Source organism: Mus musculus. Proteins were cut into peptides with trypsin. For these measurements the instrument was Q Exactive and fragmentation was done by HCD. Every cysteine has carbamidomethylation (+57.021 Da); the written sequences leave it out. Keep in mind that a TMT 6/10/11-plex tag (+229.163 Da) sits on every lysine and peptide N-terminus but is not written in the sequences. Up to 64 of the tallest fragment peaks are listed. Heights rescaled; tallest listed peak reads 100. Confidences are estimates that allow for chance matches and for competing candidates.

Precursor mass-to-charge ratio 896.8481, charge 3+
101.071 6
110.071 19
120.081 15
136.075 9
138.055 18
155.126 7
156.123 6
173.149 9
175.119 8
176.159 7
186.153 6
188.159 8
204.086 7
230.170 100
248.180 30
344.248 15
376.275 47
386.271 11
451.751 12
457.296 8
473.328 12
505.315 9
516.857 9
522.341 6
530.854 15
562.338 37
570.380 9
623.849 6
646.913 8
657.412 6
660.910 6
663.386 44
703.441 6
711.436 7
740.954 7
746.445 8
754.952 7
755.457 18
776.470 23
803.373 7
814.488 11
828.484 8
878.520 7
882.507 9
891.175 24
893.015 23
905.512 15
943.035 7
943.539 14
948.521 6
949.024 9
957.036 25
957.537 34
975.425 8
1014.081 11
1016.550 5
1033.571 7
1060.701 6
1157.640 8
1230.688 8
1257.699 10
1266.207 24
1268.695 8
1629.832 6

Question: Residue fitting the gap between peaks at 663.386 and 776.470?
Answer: That is a gap of 113.084, so it matches leucine or isoleucine (L/I) (residue mass 113.084).

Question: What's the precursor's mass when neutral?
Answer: 2687.522 Da; that is (m/z − 1.00728) times 3.

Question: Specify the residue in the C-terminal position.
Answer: Lysine [K].

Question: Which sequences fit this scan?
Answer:
1. RFGLKPYTSFQELTGEK (confidence 99%)

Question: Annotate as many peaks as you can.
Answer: whole tag at 230.170, y1 at 376.275, y4 at 663.386, y3 at 562.338, b12++ M+1 at 957.537, b12++ at 957.036, prec-NH3+++ at 891.175, y5 at 776.470, F immonium at 120.081, b5++ at 530.854, y6 at 905.512, b1 at 386.271, b6-H2O++ at 570.380, y2 at 505.315, Y immonium at 136.075, b12-NH3++ M+1 at 949.024, b10++ at 828.484, b9-NH3++ at 746.445, b9++ at 754.952, y7 at 1033.571, b8++ at 711.436, Q immonium at 101.071, b4 at 703.441, b5-NH3++ at 522.341, b5 at 1060.701, b12-NH3++ at 948.521, b7++ at 660.910, y7-NH3 at 1016.550

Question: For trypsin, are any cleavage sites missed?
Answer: 1, after R1.